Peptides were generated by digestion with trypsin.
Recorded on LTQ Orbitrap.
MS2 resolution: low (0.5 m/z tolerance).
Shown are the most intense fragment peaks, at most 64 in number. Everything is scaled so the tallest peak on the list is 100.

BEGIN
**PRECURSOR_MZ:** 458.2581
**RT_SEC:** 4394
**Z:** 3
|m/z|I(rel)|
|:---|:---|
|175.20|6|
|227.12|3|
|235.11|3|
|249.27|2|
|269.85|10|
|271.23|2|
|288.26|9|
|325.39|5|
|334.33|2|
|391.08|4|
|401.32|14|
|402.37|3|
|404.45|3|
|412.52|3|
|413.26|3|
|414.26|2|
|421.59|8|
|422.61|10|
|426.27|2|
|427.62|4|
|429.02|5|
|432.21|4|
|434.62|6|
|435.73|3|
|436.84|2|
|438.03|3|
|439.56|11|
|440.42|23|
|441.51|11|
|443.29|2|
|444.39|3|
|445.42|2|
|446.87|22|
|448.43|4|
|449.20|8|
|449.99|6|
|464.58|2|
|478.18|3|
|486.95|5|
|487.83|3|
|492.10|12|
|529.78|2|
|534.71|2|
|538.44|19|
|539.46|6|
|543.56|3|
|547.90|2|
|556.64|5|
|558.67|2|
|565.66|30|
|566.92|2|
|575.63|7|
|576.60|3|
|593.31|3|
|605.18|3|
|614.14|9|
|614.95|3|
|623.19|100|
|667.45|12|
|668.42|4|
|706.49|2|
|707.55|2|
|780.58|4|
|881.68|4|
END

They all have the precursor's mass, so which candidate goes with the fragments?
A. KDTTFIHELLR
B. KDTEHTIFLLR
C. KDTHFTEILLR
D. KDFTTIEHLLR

Answer: D
Matched fragment ions of the b and y series: 15 for A, 10 for B, 7 for C and 18 for D.

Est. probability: 99%
Fragment assignments: 175.20 -> y1, 227.12 -> b2-NH3, 269.85 -> y4^2+, 288.26 -> y2, 334.33 -> y5^2+, 401.32 -> y3, 402.37 -> y3 isotope, 486.95 -> b8^2+, 492.10 -> y8^2+, 538.44 -> y4, 539.46 -> y4 isotope, 565.66 -> y9^2+, 593.31 -> b5, 623.19 -> y10^2+, 667.45 -> y5, 668.42 -> y5 isotope, 706.49 -> b6, 780.58 -> y6, 881.68 -> y7